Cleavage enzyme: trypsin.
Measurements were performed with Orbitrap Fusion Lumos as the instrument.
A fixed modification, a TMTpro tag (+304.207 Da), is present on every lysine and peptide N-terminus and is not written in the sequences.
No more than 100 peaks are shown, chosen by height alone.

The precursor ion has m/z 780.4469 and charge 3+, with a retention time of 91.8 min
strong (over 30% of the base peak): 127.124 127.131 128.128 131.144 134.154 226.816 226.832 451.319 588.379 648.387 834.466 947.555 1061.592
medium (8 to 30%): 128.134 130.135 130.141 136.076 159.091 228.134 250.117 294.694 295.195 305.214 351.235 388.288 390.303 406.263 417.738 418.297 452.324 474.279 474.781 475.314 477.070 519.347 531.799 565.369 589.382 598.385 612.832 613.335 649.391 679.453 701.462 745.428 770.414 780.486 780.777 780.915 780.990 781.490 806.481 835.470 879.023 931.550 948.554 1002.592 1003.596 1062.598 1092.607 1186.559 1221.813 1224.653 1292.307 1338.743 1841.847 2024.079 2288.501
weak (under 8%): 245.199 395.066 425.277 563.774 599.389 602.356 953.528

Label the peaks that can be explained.
451.319 y(1)
588.379 y(2)
648.387 b(3)
134.154 reporter
834.466 b(4)
1061.592 b(6)
131.144 reporter
128.128 reporter
127.124 reporter
127.131 reporter
947.555 b(5)
294.694 y(2)^2
835.470 b(4) iso1
128.134 reporter
1062.598 b(6) iso1
1002.592 y(6)
519.347 b(2)
701.462 y(3)
931.550 y(5)
452.324 y(1) iso1
305.214 whole tag
1224.653 b(7)
136.076 Y immonium
159.091 W immonium
130.141 reporter
130.135 reporter
948.554 b(5) iso1
1003.596 y(6) iso1
589.382 y(2) iso1
649.391 b(3) iso1
228.134 internal LN
406.263 b(1)
351.235 y(3)^2
295.195 y(2)^2 iso1

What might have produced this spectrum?
TIEWLNYIATELHK - good, 95%

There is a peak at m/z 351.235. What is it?
The ion y(3)^2 gives the peak at m/z 351.235; it corresponds to the last 3 residues (LHK), charge 2+.

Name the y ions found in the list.
y1, y2, y3, y5 and y6.

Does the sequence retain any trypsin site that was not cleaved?
Zero.